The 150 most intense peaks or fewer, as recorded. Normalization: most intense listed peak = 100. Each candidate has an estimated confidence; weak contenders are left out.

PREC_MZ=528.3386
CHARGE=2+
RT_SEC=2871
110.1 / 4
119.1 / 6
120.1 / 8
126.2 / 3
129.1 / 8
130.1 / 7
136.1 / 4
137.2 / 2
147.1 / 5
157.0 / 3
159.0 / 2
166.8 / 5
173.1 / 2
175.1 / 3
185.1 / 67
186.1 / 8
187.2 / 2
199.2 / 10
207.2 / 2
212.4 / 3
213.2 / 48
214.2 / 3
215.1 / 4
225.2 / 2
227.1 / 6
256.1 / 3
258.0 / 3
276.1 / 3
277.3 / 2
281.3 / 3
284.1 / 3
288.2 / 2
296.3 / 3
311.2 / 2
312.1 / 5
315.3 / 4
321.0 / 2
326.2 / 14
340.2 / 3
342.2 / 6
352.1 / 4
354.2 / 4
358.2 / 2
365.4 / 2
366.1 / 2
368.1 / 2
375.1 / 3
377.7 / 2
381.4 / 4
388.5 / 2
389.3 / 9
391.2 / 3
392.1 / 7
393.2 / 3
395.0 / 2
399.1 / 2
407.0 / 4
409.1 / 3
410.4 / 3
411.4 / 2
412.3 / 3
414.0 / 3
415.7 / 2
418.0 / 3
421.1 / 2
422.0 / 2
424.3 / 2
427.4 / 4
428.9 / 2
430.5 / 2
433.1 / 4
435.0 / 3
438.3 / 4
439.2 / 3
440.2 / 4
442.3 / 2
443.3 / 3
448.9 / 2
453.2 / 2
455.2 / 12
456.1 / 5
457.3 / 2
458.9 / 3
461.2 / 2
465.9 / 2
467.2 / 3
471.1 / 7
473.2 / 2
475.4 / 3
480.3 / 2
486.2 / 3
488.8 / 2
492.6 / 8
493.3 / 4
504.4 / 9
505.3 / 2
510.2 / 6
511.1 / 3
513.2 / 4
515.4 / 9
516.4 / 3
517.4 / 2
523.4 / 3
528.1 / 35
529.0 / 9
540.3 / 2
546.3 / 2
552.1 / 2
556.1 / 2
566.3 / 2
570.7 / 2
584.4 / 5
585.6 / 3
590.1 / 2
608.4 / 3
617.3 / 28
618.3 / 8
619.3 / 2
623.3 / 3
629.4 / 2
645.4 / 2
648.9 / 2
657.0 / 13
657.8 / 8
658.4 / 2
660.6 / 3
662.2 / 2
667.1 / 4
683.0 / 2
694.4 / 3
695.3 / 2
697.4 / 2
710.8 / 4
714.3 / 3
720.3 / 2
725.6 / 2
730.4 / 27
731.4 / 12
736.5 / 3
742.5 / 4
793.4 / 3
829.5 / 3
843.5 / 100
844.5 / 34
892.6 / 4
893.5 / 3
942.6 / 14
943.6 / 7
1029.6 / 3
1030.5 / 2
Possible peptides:
1. IVLILDLEK [99%]
Chemical formula: C50H90N10O14
Calculated mass: 1054.6638 Da
Precursor error: -1.1 ppm
Share of listed intensity explained: 44%
Bond coverage: 8 of 8
From protein: CheW protein (Ccel_2099, B8I411)
Residues whose order the peaks leave open: none
Fragment matches:
| m/z | ion |
|---|---|
| 129.1 | y1-H2O+ |
| 147.1 | y1+ |
| 185.1 | a2+ |
| 213.2 | b2+ |
| 276.1 | y2+ |
| 326.2 | b3+ |
| 389.3 | y3+ |
| 504.4 | y4+ |
| 505.3 | y4+ isotope |
| 617.3 | y5+ |
| 618.3 | y5+ isotope |
| 730.4 | y6+ |
| 731.4 | y6+ isotope |
| 843.5 | y7+ |
| 844.5 | y7+ isotope |
| 942.6 | y8+ |
| 943.6 | y8+ isotope |

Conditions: Experimental condition: organism: Ruminiclostridium cellulolyticum + Desulfovibrio vulgaris + Methanospirillum hungatei + Methanosaeta concilii; strain: H10 + Hildenborough + JF-1 + GP6; material: cells (quad-culture cell pellet); medium: modified VM medium with 10 g/L cellulose. The enzyme used for digestion was trypsin. Fragmentation: HCD; instrument: LTQ Orbitrap Elite. MS2 resolution: low (0.5 m/z tolerance).